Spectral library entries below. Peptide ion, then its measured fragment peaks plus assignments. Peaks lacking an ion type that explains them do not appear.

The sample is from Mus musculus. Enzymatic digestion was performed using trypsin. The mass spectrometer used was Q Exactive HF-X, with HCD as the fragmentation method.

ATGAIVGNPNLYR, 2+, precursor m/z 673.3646
136.076	53 <Imm-Y>
175.119	66 <y1>
212.103	41 <b3-H2O>
228.135	15 <int NL>
230.114	36 <b3>
242.150	23 <int GAI>
273.156	31 <a4>
301.151	69 <b4>
338.183	10 <y2>
396.225	10 <b5-H2O>
414.236	17 <b5>
495.294	6 <b6-H2O>
662.362	40 <y5>
776.408	28 <y6>
833.427	100 <y7>
932.495	93 <y8>
1045.576	36 <y9>
1116.611	3 <y10>
Reliability: 0.99